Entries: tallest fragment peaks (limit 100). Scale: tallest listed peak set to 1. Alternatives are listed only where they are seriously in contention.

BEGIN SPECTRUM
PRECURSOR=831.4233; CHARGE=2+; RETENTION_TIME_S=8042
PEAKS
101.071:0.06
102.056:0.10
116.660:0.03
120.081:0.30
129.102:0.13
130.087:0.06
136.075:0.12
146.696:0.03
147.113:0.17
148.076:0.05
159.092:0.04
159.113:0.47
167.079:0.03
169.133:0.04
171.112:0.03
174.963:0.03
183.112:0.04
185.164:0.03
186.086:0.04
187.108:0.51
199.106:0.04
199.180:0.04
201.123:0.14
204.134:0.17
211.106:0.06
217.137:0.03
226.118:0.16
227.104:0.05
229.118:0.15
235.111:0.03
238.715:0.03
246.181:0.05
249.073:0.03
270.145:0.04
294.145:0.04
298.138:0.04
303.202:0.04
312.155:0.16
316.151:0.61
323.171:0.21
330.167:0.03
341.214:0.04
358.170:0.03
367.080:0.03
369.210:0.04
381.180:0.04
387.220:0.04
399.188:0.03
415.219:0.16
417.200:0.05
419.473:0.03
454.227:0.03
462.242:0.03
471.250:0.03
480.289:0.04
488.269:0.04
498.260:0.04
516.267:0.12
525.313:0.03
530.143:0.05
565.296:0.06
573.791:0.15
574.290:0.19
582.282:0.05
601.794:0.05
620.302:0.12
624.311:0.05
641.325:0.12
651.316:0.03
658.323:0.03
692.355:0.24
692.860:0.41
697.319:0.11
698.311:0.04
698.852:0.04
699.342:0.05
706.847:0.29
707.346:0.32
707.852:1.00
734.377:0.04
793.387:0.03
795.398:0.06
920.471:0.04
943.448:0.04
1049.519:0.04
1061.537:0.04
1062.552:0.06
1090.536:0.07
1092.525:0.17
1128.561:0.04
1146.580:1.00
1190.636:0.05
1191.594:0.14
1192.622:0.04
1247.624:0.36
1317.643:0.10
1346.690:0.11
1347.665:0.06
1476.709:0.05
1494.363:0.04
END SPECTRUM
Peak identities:
- 147.11: y1 +K
- 204.13: y2 +G
- 303.20: y3 +V
- 565.30: y5 +DF
- 920.47: y8 +NLQ
- 1049.52: y9 +E
- 1146.58: y10 +P
- 573.79: y10(2+)
- 1247.62: y11 +T
- 624.31: y11(2+)
- 1346.69: y12 +V
- 187.11: b2 +SV
- 316.15: b3 +E
- 415.22: b4 +V
- 516.27: b5 +T
- 129.10: y1-H2O
- 130.09: y1-NH3
- 1128.56: y10-H2O
- 298.14: b3-H2O
- 498.26: b5-H2O
- 159.11: a2
- 387.22: a4
- 488.27: a5
- 171.11: int TP-CO
- 183.11: int VT-H2O
- 199.11: int TP
- 201.12: int VT
- 211.11: int VE-H2O
- 227.10: int PE
- 229.12: int VE
- 312.16: int EVT-H2O
- 330.17: int EVT
- 454.23: int PENL
- 697.32: int PENLQD
- 101.07: imm Q
- 102.06: imm E
- 120.08: imm F
- 574.29: y10(2+) iso1
Top hit: SVEVTPENLQDFVGK, very strong
Modifications: none; Monoisotopic mass: 1660.8308 Da; Intensity explained: 53%; Cleavages seen: 10 of 14; Taxon: Homo sapiens; Residues the ladder does not order: S1-V2, N8-Q10, D11-F12

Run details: Organism: Homo sapiens. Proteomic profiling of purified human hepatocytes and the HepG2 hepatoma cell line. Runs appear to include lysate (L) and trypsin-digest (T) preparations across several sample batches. The sample: method: Q Exactive, LC-MS/MS. Fragmentation was carried out by HCD.